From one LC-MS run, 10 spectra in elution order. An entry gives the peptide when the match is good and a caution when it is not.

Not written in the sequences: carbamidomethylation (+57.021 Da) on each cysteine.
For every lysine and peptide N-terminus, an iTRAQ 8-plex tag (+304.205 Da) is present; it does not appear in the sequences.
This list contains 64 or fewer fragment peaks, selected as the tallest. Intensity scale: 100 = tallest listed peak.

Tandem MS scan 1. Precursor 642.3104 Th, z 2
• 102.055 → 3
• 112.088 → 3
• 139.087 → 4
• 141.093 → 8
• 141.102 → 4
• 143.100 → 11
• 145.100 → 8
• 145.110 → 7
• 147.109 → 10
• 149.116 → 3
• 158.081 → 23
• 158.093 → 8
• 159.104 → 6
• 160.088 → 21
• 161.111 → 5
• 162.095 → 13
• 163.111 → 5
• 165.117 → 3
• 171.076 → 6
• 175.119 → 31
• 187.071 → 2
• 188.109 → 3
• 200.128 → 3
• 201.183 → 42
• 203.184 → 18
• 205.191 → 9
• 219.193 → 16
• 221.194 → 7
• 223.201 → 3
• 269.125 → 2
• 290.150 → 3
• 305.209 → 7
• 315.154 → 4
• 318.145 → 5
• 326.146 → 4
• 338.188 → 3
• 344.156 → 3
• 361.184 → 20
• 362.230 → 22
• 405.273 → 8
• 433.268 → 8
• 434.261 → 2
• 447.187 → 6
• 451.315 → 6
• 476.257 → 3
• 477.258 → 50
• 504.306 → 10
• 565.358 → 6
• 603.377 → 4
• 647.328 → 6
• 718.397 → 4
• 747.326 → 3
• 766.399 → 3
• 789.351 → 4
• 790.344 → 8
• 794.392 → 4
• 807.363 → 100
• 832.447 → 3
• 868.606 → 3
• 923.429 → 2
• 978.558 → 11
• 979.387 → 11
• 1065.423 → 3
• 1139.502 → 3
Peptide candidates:
  GDP[Oxidation]GFEGER - medium, 70%
Assigned peaks: 102.055 is imm(E), 112.088 is imm(R-NH3), 158.093 is y1-NH3, 171.076 is P[Oxidation]G internal, 175.119 is y1, 187.071 is EG internal, 305.209 is tag ion, 318.145 is P[Oxidation]GF internal, 344.156 is y3-NH3, 361.184 is y3, 362.230 is b1, 447.187 is P[Oxidation]GFE internal, 477.258 is b2, 647.328 is b4, 766.399 is a5, 789.351 is y7-H2O, 790.344 is y7-NH3, 794.392 is b5, 807.363 is y7, 923.429 is b6

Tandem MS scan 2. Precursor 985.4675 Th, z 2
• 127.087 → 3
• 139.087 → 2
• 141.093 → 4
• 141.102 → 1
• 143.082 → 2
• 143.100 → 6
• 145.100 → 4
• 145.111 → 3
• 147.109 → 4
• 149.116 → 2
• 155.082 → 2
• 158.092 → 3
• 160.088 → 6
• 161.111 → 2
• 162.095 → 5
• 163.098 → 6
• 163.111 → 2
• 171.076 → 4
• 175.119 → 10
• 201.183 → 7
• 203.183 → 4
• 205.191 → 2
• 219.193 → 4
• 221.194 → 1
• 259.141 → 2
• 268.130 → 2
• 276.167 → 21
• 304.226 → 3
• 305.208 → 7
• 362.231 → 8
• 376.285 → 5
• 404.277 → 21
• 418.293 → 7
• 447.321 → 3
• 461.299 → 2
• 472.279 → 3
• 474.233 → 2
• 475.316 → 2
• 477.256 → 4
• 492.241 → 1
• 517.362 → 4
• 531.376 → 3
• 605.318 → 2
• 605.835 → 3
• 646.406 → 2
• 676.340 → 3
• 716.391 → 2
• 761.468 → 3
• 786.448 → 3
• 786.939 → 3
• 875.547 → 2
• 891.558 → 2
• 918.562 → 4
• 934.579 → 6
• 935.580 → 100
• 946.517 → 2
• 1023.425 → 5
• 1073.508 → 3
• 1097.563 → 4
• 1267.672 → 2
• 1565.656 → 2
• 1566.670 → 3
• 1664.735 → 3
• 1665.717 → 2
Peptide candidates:
  VIENADGSEEETDTR picked at isotope +1 - high, 99%
Mods: only the fixed ones
Chemical formula: C72[13C]7H129N22[15N]O35
Protein match: Myosin-11 (MYH11, P35749)
Assigned peaks: 158.092 is y1-NH3, 175.119 is y1, 259.141 is y2-NH3, 276.167 is y2, 376.285 is a1, 404.277 is b1, 474.233 is y4-H2O, 492.241 is y4, 517.362 is b2, 646.406 is b3, 946.517 is b6, 1023.425 is y9, 1565.656 is y14, 1566.670 is y14 isotope

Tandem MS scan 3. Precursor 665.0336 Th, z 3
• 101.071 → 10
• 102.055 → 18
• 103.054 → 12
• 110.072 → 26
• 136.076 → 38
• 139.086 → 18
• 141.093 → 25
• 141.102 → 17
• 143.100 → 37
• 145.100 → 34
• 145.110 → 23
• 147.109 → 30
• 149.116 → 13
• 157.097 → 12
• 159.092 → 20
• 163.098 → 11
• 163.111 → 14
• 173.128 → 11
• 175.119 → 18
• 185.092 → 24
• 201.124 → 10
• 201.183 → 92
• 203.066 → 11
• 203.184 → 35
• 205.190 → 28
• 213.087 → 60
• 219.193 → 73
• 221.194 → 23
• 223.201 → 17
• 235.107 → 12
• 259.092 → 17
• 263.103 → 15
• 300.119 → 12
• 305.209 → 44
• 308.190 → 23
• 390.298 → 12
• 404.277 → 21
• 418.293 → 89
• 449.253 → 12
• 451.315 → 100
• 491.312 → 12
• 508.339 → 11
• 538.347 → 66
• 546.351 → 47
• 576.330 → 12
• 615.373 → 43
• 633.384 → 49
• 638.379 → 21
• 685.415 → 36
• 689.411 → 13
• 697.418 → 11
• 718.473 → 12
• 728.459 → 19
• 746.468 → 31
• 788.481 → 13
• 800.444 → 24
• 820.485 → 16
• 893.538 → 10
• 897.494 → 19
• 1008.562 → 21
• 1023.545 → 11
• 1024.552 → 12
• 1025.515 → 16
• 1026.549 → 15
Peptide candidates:
  LQSLFDSPDFSK picked at isotope +1 - high, 99%
Mods: only the fixed ones
Chemical formula: C77[13C]14H142N20[15N]2O27
Protein match: Pigment epithelium-derived factor (SERPINF1, P36955)
Assigned peaks: 101.071 is imm(Q), 300.119 is DSP internal, 305.209 is tag ion, 390.298 is a1, 418.293 is b1, 449.253 is y5++, 451.315 is y1, 538.347 is y2, 546.351 is b2, 615.373 is b3-H2O, 633.384 is b3, 685.415 is y3, 718.473 is a4, 728.459 is b4-H2O, 746.468 is b4, 800.444 is y4, 893.538 is b5, 897.494 is y5, 1008.562 is b6

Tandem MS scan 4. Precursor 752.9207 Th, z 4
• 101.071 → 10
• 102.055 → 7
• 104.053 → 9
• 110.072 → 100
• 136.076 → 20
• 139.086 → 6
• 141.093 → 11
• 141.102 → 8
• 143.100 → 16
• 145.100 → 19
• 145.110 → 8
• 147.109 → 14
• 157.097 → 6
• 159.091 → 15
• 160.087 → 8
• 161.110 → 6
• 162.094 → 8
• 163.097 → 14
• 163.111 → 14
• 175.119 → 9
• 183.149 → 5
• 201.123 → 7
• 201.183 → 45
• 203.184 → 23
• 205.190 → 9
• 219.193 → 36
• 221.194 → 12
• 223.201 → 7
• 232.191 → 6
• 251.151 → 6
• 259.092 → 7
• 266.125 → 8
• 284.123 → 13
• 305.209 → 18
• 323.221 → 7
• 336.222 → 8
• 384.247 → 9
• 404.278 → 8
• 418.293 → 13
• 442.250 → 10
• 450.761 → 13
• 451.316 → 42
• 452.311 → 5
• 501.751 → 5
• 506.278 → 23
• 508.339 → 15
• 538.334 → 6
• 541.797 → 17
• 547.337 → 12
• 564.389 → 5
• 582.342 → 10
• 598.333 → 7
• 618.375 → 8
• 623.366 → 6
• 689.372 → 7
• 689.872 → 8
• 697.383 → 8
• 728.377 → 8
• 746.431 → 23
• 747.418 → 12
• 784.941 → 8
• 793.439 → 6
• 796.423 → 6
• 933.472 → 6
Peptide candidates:
  LEAQHQALVTLWHQLHVDMK picked at isotope +3 - high, 98%
Mods: only the fixed ones
Chemical formula: C122[13C]14H217N37[15N]2O35S
Protein match: Plectin (PLEC, Q15149)
Assigned peaks: 101.071 is imm(Q), 102.055 is imm(E), 104.053 is imm(M), 110.072 is imm(H), 159.091 is imm(W), 305.209 is tag ion, 418.293 is b1, 442.250 is b5++, 451.316 is y1, 506.278 is b6++, 541.797 is b7++, 547.337 is b2, 598.333 is b8++, 618.375 is b3, 697.383 is y3, 746.431 is b4

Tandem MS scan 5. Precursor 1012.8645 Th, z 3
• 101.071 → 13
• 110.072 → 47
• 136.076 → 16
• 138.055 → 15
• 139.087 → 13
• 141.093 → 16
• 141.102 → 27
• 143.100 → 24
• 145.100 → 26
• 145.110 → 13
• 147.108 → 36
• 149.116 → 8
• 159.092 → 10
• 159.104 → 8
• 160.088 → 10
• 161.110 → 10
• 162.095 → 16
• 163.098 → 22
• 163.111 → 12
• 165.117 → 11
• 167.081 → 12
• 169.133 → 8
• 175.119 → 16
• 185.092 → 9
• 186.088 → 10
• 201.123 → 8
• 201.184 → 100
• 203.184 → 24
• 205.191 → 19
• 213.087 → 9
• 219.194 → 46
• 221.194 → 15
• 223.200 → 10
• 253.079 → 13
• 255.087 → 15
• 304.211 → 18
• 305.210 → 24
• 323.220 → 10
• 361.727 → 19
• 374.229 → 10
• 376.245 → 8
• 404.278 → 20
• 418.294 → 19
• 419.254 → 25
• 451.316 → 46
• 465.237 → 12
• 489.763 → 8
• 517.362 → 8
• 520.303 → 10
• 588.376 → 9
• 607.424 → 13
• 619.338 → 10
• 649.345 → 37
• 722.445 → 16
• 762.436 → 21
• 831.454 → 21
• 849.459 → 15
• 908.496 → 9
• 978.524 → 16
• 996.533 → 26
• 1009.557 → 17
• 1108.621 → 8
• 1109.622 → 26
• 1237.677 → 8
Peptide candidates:
  NTEISFILGQEFDEVTADDRK picked at isotope +1 - high, 98%
Mods: only the fixed ones
Chemical formula: C119[13C]14H211N33[15N]2O45
Protein match: Fatty acid-binding protein, adipocyte (FABP4, P15090)
Assigned peaks: 101.071 is imm(Q), 304.211 is y2++, 305.210 is tag ion, 361.727 is y3++, 419.254 is b1, 451.316 is y1, 520.303 is b2, 607.424 is y2, 619.338 is y8++, 649.345 is b3, 722.445 is y3, 762.436 is b4, 831.454 is b5-H2O, 849.459 is b5, 908.496 is y5, 978.524 is b6-H2O, 996.533 is b6, 1009.557 is y6, 1108.621 is y7, 1109.622 is b7, 1237.677 is y8

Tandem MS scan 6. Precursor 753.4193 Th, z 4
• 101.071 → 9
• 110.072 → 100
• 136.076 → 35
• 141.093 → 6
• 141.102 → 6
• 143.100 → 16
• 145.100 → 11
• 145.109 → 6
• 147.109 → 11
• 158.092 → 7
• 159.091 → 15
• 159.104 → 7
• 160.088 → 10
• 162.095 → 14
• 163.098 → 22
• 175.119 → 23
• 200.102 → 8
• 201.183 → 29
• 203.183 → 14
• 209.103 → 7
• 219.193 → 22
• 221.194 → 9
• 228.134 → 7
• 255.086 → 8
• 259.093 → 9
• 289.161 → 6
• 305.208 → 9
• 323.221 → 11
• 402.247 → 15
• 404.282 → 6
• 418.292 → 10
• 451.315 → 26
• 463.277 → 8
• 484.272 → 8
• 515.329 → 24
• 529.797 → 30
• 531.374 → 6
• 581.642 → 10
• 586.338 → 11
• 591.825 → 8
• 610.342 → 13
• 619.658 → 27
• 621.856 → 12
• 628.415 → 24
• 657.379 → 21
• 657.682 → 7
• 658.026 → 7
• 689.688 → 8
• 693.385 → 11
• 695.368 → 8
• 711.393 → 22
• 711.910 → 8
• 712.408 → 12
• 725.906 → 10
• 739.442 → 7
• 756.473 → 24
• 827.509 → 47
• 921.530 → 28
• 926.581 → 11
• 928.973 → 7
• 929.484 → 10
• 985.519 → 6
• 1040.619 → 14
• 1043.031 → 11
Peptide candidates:
  TGFTPLHIAAHYENLNVAQLLLNR picked at isotope +1 - high, 98%
Mods: only the fixed ones
Chemical formula: C130[13C]7H217N38[15N]O37
Protein match: Ankyrin-1 (ANK1, P16157)
Assigned peaks: 101.071 is imm(Q), 110.072 is imm(H), 136.076 is imm(Y), 158.092 is y1-NH3, 175.119 is y1, 200.102 is AQ internal, 209.103 is AH internal, 228.134 is NL internal, 289.161 is y2, 402.247 is y3, 463.277 is b2, 484.272 is b11+++, 515.329 is y4, 529.797 is b7++, 581.642 is b13+++, 586.338 is b8++, 610.342 is b3, 619.658 is b14+++, 621.856 is b9++, 628.415 is y5, 657.379 is b10++, 693.385 is b4-H2O, 695.368 is b16+++, 711.393 is b4, 725.906 is b11++, 739.442 is y6-NH3, 756.473 is y6, 827.509 is y7, 921.530 is b6, 926.581 is y8, 928.973 is b14++, 985.519 is b15++, 1040.619 is y9

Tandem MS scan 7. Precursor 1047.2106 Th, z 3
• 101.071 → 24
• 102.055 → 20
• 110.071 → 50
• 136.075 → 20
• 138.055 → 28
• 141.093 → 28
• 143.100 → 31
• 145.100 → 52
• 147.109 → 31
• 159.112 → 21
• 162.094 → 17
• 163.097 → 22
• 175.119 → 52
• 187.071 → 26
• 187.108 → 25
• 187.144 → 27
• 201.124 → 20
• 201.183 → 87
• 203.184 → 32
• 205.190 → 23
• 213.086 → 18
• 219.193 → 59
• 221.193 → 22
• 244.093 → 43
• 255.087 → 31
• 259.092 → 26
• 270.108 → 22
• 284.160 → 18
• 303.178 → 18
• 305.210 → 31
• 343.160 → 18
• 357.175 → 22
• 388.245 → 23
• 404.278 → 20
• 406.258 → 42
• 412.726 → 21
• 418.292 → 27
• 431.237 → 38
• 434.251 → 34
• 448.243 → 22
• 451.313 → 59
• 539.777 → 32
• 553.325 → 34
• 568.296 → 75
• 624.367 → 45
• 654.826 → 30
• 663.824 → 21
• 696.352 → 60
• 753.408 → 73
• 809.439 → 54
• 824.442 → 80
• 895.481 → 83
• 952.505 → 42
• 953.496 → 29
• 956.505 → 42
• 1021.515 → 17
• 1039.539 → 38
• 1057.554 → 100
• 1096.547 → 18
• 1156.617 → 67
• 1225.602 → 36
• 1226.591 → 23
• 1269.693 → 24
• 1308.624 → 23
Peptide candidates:
  TFAEAAGSGETLSVDQLVTFLQHQQR picked at isotope +2 - high, 98%
Mods: only the fixed ones
Chemical formula: C130[13C]7H217N38[15N]O45
Protein match: 1-phosphatidylinositol 4,5-bisphosphate phosphodiesterase delta-1 (PLCD1, P51178)
Assigned peaks: 101.071 is imm(Q), 102.055 is imm(E), 110.071 is imm(H), 159.112 is SV-CO internal, 175.119 is y1, 187.071 is GE internal, 187.108 is SV internal, 201.124 is LS internal, 244.093 is DQ internal, 303.178 is y2, 305.210 is tag ion, 343.160 is VDQ internal, 357.175 is DQL internal, 406.258 is b1, 431.237 is y3, 553.325 is b2, 568.296 is y4, 624.367 is b3, 696.352 is y5, 753.408 is b4, 809.439 is y6, 824.442 is b5, 895.481 is b6, 952.505 is b7, 956.505 is y7, 1021.515 is b8-H2O, 1039.539 is b8, 1057.554 is y8, 1096.547 is b9, 1156.617 is y9, 1225.602 is b10, 1269.693 is y10, 1308.624 is b11-H2O

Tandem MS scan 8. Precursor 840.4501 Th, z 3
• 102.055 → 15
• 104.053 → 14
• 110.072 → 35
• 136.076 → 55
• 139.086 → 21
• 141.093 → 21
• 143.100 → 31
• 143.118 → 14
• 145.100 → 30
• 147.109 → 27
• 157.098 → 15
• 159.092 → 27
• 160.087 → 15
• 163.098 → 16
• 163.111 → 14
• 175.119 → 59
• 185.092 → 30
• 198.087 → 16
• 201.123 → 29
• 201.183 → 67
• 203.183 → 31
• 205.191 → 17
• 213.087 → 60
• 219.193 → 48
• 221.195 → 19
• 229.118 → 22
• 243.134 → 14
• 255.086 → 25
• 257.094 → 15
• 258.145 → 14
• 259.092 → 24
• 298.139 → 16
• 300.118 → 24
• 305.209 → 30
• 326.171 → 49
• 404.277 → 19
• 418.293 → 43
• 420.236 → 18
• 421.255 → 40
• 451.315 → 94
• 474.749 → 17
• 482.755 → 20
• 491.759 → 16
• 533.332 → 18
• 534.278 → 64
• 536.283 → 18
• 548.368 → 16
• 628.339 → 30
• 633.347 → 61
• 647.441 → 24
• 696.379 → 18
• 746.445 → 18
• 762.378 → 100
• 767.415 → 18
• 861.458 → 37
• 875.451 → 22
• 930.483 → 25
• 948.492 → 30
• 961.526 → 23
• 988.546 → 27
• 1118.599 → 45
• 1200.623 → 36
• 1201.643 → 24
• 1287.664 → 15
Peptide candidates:
  NDVLDSLGISPDLLPEDFVR picked at isotope +1 - high, 99%
Mods: only the fixed ones
Chemical formula: C105[13C]7H180N27[15N]O37
Protein match: SUMO-activating enzyme subunit 1 (SAE1, Q9UBE0)
Assigned peaks: 102.055 is imm(E), 175.119 is y1, 258.145 is SLG internal, 300.118 is SPD internal, 326.171 is PDL internal, 421.255 is y3, 534.278 is b2, 536.283 is y4, 633.347 is b3, 762.378 is y6, 861.458 is b5, 875.451 is y7, 930.483 is b6-H2O, 948.492 is b6, 988.546 is y8, 1118.599 is b8, 1200.623 is y10, 1287.664 is y11

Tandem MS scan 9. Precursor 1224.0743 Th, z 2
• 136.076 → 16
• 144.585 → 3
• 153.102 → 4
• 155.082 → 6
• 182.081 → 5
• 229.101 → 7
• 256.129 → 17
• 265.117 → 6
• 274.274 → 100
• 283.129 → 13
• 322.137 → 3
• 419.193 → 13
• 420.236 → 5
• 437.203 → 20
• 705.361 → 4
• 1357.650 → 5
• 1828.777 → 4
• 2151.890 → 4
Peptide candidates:
  DLGDGVYGFEYYPMVPGTY - fairly high, 90%
Mods: only the fixed ones
Chemical formula: C108[13C]7H159N22[15N]O34S
Protein match: Filamin-A (FLNA, P21333)
Specificity: one end was not made by the enzyme
Assigned peaks: 136.076 is imm(Y), 182.081 is y1, 256.129 is PGT internal, 265.117 is y2-H2O, 283.129 is y2, 322.137 is y3-H2O, 419.193 is y4-H2O, 420.236 is b1, 437.203 is y4, 705.361 is b4, 1357.650 is b10

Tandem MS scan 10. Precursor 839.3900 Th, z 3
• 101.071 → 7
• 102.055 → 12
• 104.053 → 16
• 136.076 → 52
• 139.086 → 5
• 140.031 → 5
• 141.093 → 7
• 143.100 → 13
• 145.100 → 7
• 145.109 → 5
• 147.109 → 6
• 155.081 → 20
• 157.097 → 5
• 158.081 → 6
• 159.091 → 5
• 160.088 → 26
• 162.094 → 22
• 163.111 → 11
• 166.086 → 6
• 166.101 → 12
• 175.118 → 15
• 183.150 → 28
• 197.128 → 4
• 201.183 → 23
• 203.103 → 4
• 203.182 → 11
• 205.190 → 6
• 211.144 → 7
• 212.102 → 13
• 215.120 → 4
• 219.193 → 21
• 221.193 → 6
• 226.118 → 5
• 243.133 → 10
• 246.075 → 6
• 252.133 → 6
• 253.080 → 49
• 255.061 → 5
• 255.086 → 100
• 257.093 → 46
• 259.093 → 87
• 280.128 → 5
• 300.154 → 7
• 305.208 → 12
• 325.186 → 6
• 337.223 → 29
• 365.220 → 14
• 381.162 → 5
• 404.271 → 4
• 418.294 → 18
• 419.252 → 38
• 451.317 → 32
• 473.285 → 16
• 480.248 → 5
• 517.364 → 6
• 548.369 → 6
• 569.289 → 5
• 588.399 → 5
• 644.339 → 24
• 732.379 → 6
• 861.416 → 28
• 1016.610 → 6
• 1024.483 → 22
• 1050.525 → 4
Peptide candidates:
  NPTDEYLEGMMSEAPGPINF - fairly high, 90%
Mods: only the fixed ones
Chemical formula: C103[13C]7H166N25[15N]O37S2
Protein match: Myosin regulatory light polypeptide 9 (MYL9, P24844)
Specificity: one end was not made by the enzyme
Assigned peaks: 102.055 is imm(E), 104.053 is imm(M), 136.076 is imm(Y), 166.086 is y1, 280.128 is y2, 305.208 is tag ion, 419.252 is b1, 644.339 is y6, 732.379 is b4, 861.416 is b5, 1024.483 is b6

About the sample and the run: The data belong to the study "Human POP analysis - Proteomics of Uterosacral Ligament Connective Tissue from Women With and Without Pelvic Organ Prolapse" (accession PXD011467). Sample organism: Homo sapiens. The proteins were cleaved with trypsin. Tandem mass spectra were obtained on Q Exactive.